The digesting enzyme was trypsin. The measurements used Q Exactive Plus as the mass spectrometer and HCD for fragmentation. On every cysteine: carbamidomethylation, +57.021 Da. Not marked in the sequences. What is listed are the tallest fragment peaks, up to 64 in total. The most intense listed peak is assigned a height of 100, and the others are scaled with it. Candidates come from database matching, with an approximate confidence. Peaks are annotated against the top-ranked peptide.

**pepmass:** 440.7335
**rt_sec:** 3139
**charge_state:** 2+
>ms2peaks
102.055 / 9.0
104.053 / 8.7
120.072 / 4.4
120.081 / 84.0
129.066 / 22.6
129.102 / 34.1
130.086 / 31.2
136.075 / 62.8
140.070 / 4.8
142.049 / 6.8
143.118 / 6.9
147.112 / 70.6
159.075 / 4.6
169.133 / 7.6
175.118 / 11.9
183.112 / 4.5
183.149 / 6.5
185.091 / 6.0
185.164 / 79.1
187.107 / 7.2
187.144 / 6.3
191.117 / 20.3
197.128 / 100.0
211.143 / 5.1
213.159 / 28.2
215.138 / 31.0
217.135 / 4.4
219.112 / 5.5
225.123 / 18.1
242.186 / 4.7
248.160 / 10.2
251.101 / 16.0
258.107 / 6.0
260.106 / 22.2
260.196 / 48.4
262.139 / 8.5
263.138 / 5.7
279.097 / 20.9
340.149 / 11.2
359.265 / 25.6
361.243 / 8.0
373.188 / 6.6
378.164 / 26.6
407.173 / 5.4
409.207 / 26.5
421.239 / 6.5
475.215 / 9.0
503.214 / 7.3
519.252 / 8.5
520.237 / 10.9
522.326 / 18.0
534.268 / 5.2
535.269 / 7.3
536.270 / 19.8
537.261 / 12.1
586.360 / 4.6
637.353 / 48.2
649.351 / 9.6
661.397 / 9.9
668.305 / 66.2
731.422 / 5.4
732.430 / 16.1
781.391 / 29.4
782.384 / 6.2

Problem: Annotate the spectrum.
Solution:
- 104.05: imm M
- 120.08: imm F
- 129.10: y1-H2O
- 130.09: y1-NH3
- 147.11: y1
- 185.16: a2
- 213.16: b2
- 262.14: y2
- 373.19: int LMQ
- 407.17: int MQF
- 409.21: y3
- 519.25: y4-H2O
- 520.24: y4-NH3
- 537.26: y4
- 668.31: y5
- 781.39: y6

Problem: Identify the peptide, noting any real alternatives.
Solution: VLMQFDK (0.99)

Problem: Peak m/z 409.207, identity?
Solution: The signal at m/z 409.207 corresponds to y3, namely the last 3 residues (FDK), charge 1+.

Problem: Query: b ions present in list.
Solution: b2.